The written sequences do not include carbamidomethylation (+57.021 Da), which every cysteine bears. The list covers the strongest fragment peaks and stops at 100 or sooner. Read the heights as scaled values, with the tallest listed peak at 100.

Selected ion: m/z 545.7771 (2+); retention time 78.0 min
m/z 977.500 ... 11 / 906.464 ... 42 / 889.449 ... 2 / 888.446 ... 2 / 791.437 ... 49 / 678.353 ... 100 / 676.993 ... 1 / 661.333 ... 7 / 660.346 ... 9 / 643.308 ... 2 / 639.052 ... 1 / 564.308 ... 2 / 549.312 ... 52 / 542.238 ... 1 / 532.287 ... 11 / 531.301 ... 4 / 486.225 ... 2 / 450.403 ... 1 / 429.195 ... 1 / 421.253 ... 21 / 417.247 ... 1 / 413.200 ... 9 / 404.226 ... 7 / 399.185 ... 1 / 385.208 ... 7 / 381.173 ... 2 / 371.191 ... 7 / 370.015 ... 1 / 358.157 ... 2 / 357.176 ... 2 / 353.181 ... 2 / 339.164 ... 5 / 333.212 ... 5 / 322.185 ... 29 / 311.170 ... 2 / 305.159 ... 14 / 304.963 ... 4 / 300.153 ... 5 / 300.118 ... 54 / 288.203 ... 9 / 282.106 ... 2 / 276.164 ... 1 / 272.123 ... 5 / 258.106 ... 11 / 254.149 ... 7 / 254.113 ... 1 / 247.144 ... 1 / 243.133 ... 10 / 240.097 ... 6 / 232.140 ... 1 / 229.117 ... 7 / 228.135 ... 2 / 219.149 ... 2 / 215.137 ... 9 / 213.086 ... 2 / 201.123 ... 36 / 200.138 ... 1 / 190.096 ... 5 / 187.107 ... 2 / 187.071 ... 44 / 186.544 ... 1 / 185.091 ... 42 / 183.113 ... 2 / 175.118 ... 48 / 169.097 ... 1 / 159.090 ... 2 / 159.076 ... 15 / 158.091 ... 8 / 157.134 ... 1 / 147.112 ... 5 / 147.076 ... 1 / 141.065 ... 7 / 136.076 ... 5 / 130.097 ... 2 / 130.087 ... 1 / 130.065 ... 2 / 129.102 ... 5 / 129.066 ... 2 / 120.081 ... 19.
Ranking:
1. (ac)-AADIEQVFR, probability 99%
Modifications: acetylation on the N-terminus | Chemical formula: C48H75N13O16 | Protein match: Protein SON (Son, Q9QX47) | Protein positions: 2-10 | Protein's organism: Mus musculus | Observed mass: 1089.540 Da
Assignments: imm F at 120.08, y1-NH3 at 158.09, AD-CO internal at 159.08, y1 at 175.12, b2 at 185.09, AD internal at 187.07, QV-CO internal at 200.14, DI-CO internal at 201.12, IE-CO internal at 215.14, VF-CO internal at 219.15, QV internal at 228.14, DI internal at 229.12, EQ-H2O internal at 240.10, IE internal at 243.13, VF internal at 247.14, EQ internal at 258.11, a3 at 272.12, b3-H2O at 282.11, b3 at 300.12, ADI internal at 300.15, y2-NH3 at 305.16, y2 at 322.19, EQV-H2O internal at 339.16, IEQ-H2O internal at 353.18, EQV internal at 357.18, DIE internal at 358.16, IEQ internal at 371.19, a4 at 385.21, y3-NH3 at 404.23, b4 at 413.20, y3 at 421.25, ADIE internal at 429.20, y4-H2O at 531.30, y4-NH3 at 532.29, b5 at 542.24, y4 at 549.31, y5-H2O at 660.35, y5-NH3 at 661.33, y5 at 678.35, y6 at 791.44, y7-H2O at 888.45, y7 at 906.46, y8 at 977.50

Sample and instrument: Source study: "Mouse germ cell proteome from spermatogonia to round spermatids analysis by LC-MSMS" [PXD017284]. This sample is of Mus musculus origin. Recorded for this sample: material: male germ cells; fraction: fraction 1. Enzymatic digestion was performed using trypsin. Instrument: Q Exactive HF; fragmentation: HCD.